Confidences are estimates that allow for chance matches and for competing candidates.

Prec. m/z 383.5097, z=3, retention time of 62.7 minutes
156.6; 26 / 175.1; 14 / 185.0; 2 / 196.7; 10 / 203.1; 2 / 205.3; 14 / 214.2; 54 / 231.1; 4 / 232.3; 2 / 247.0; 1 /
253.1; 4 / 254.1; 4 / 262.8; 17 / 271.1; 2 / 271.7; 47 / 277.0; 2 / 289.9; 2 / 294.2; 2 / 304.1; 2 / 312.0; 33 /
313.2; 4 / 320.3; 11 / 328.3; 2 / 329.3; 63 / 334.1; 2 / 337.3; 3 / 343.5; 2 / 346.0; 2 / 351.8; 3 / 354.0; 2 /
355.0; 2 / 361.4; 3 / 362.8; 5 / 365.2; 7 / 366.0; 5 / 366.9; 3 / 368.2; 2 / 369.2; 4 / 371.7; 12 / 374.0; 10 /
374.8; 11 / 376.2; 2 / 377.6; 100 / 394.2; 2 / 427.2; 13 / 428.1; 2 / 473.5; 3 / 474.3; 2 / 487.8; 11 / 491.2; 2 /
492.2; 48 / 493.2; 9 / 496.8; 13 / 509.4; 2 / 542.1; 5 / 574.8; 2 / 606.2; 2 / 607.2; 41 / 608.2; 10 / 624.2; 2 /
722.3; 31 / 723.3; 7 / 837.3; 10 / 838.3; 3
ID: (tmt)-FDDDDHR, 99%
Modified residues: a TMT 6/10/11-plex tag on the N-terminus | Elemental formula: C45[13C]4H70N13[15N]O18 | Intensity explained: 77% | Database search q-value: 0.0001
Annotated peaks: y1+ +R at 175.1 | y2+ +H at 312.0 | y2++ at 156.6 | y3+ +D at 427.2 | y3++ at 214.2 | y4+ +D at 542.1 | y4++ at 271.7 | y5++ +D at 329.3 | b2+ +(tmt)-FD at 492.2 | b3+ +D at 607.2 | b4+ +D at 722.3 | b5+ +D at 837.3 | b6++ +H at 487.8 | y2-H2O+ at 294.2 | y4-H2O++ at 262.8 | y5-H2O++ at 320.3 | prec-H2O+++ at 377.6 | y3+ 13C at 428.1 | b2+ 13C at 493.2 | b3+ 13C at 608.2 | b4+ 13C at 723.3 | b5+ 13C at 838.3

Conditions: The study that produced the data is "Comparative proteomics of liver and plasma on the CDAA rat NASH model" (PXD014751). Biological source: Rattus norvegicus. The sample: strain: Han Wistar (RjHan:WI); time: 12 weeks on diet; diet: CDAA and CSAA animals mixed in one TMT plex. Digestion was done with trypsin. The measurements used Orbitrap Fusion Lumos as the mass spectrometer and CID for fragmentation. Fragment tolerance: 0.5 m/z.